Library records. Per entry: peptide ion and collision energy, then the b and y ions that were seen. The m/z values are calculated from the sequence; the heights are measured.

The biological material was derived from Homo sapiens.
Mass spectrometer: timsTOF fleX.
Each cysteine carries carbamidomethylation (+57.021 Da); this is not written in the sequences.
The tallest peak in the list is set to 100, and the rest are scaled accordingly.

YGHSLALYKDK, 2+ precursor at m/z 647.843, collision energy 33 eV
262.140 86 y(2)
358.151 31 b(3)
390.235 89 y(3)
445.183 36 b(4)
553.298 17 y(4)
558.267 29 b(5)
629.304 36 b(6)
666.382 54 y(5)
737.419 86 y(6)
742.388 78 b(7)
850.503 69 y(7)
905.452 85 b(8)
937.535 100 y(8)
1033.547 15 b(9)
1074.594 13 y(9)
1131.616 39 y(10)
1148.573 33 b(10)

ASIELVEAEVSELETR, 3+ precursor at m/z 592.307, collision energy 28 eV
272.160 53 b(3)
276.167 20 y(2)
401.203 41 b(4)
405.209 84 y(3)
417.222 54 y(7)^2
481.743 40 y(8)^2
514.287 49 b(5)
518.293 48 y(4)
581.783 91 y(10)^2
613.356 37 b(6)
647.336 81 y(5)
687.859 59 y(12)^2
734.368 100 y(6)
742.398 42 b(7)
752.380 62 y(13)^2
808.923 58 y(14)^2
833.436 58 y(7)
852.439 81 y(15)^2
942.478 63 b(9)
962.479 46 y(8)
1033.516 33 y(9)
1041.546 29 b(10)
1162.559 17 y(10)
1257.621 24 b(12)
1261.627 21 y(11)

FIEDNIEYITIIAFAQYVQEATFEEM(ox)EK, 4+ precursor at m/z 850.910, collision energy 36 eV
261.160 58 b(2)
390.202 36 b(3)
414.676 74 y(6)^2
465.200 63 y(7)^2
505.229 46 b(4)
552.233 59 y(4)
565.240 42 y(9)^2
619.272 37 b(5)
629.269 48 y(10)^2
681.276 36 y(5)
732.356 27 b(6)
824.364 45 y(13)^2
828.344 59 y(6)
859.883 35 y(14)^2
861.399 35 b(7)
929.392 100 y(7)
933.417 44 y(15)^2
968.935 39 y(16)^2
1000.429 86 y(8)
1024.462 51 b(8)
1025.477 42 y(17)^2
1129.472 93 y(9)
1132.543 30 y(19)^2
1137.546 50 b(9)
1238.594 30 b(10)
1257.530 32 y(10)
1351.678 16 b(11)
1356.599 7 y(11)
1464.762 21 b(12)
1519.662 20 y(12)

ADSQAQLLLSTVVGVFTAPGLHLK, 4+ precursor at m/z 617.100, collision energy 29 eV
397.256 68 y(3)
402.162 14 b(4)
601.258 55 b(6)
619.866 100 y(12)^2
664.414 49 y(6)
714.342 34 b(7)
735.451 36 y(7)
763.440 30 y(15)^2
819.983 82 y(16)^2
827.426 38 b(8)
836.499 37 y(8)
983.567 63 y(9)
1082.636 37 y(10)
1139.657 23 y(11)
1197.673 57 y(23)^2

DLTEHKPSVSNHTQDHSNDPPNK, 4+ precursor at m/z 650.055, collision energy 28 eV
358.208 45 y(3)
455.261 56 y(4)
724.362 45 b(6)
771.363 100 y(7)
845.382 56 y(15)^2
908.422 20 y(8)
937.425 73 y(17)^2

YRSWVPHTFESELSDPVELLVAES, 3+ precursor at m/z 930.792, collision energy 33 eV
306.130 66 y(3)
405.198 20 y(4)
518.282 91 y(5)
631.366 100 y(6)
692.352 50 b(5)
917.923 45 b(15)^2
1015.984 66 b(17)^2
1080.505 34 b(18)^2
1193.589 54 b(20)^2
1243.124 83 b(21)^2
1278.642 33 b(22)^2

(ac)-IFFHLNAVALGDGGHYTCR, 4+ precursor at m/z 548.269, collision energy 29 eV
303.170 38 b(2)
407.716 22 b(6)^2
425.685 57 y(7)^2
436.197 26 y(3)
443.235 48 b(7)^2
450.239 17 b(3)
483.198 52 y(8)^2
511.709 45 y(9)^2
568.251 100 y(10)^2
587.298 40 b(4)
599.261 24 y(4)
603.770 64 y(11)^2
653.304 39 y(12)^2
736.320 18 y(5)
745.844 67 y(14)^2
793.341 32 y(6)
796.404 15 b(15)^2
802.386 27 y(15)^2
814.425 34 b(6)
850.362 43 y(7)
885.462 64 b(7)
984.530 12 b(8)
1022.411 35 y(9)
1055.567 29 b(9)
1135.495 41 y(10)

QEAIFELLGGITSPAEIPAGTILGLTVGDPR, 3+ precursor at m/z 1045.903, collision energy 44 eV
442.230 85 b(4)
444.220 32 y(4)
543.289 32 y(5)
589.298 35 b(5)
644.336 60 y(6)
683.888 59 y(14)^2
740.430 65 y(15)^2
757.420 53 y(7)
814.442 100 y(8)
927.526 32 y(9)
944.509 29 b(8)
1096.600 30 y(23)^2
1171.636 74 b(11)
1366.769 63 y(14)

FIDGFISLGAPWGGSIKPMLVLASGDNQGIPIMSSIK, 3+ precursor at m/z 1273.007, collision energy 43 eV
434.261 36 y(4)
565.301 63 y(5)
693.361 62 b(6)
775.438 100 y(7)
780.393 75 b(7)
815.927 75 y(16)^2
888.522 69 y(8)
893.477 90 b(8)
945.544 66 y(9)
950.498 41 b(9)
1021.535 56 b(10)
1094.087 89 b(21)^2
1100.097 72 y(21)^2
1150.629 67 b(22)^2
1186.148 78 b(23)^2
1187.645 25 y(11)
1229.664 76 b(24)^2
1258.175 80 b(25)^2
1302.672 57 y(12)
1315.688 58 b(26)^2
1359.694 29 y(13)
1398.743 62 y(27)^2
1434.261 12 y(28)^2
1446.726 38 y(14)
1462.772 50 y(29)^2
1465.250 31 b(29)^2
1521.792 62 b(30)^2
1562.830 57 y(31)^2
1626.860 40 b(32)^2
1630.847 87 y(16)
1692.906 91 y(33)^2

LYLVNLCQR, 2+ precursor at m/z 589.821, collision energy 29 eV
277.155 45 b(2)
390.239 69 b(3)
463.208 33 y(3)
489.307 68 b(4)
576.292 35 y(4)
690.335 55 y(5)
716.434 33 b(6)
789.404 100 y(6)
902.488 77 y(7)
1004.523 5 b(8)
1065.551 30 y(8)

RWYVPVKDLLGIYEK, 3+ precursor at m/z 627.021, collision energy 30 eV
351.690 66 b(5)^2
439.219 54 y(3)
506.251 29 b(3)
522.785 46 b(8)^2
539.811 73 y(9)^2
552.303 38 y(4)
579.327 88 b(9)^2
605.319 53 b(4)
609.324 100 y(5)
637.871 58 y(11)^2
720.922 69 b(12)^2
722.408 34 y(6)
801.441 32 b(6)
802.453 81 b(13)^2
835.492 45 y(7)
866.975 35 b(14)^2
929.536 59 b(7)
950.519 69 y(8)
1078.614 32 y(9)

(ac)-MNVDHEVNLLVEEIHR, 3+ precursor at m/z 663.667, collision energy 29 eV
387.170 42 b(3)
391.711 42 y(6)^2
547.750 58 b(9)^2
554.305 43 y(4)
604.292 58 b(10)^2
653.827 50 b(11)^2
683.347 19 y(5)
744.402 65 y(12)^2
768.298 9 b(6)
782.416 100 y(6)
801.915 56 y(13)^2
851.450 39 y(14)^2
867.367 38 b(7)
895.500 58 y(7)
907.941 9 b(15)^2
981.409 74 b(8)
1094.494 49 b(9)
1207.578 22 b(10)